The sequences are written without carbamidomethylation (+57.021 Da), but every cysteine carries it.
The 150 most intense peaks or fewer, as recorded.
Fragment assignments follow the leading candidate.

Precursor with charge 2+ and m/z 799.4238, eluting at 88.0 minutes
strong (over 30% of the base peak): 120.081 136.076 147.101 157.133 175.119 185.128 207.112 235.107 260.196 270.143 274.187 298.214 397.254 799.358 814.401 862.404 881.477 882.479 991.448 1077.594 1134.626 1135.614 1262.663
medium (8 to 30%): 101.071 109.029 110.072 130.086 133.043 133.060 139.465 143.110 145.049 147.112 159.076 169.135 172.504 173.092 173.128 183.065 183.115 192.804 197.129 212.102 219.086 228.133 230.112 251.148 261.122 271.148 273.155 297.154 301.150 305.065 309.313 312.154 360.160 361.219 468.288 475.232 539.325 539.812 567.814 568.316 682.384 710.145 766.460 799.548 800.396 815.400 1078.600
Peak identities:
147.112	y1 +K
260.196	y2 +L
397.254	y3 +H
468.288	y4 +A
539.325	y5 +A
766.460	y7 +NL
881.477	y8 +D
1077.594	y10 +PV
1134.626	y11 +G
567.814	y11 2+
1262.663	y13 +GA
235.107	b2 +YA
130.086	y1-NH3
207.112	a2
212.102	int ATG-H2O
230.112	int ATG
301.150	int ATGA
312.154	int PVD
110.072	immonium H
136.076	immonium Y
568.316	y11 2+ iso1
882.479	y8 iso1
1078.600	y10 iso1
First choice: YATGAGPVDNLAAHLK, 99%
Modified residues: none | Intensity explained: 40% | Cleavages seen: 11 of 15 | From protein: Chlorophyll a-b binding protein, chloroplastic (LhcI-4, Q75VY7) | Residues whose order the peaks leave open: Y1-A2, G4-A5, P7-V8, N10-L11

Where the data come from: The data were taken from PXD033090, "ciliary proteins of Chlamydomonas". Organism: Chlamydomonas reinhardtii. Conditions of this sample: strain: 21gr (CC-1690, mt+); genotype: wild type; material: cilia. Proteins were digested with trypsin. Setup: Q Exactive HF, HCD.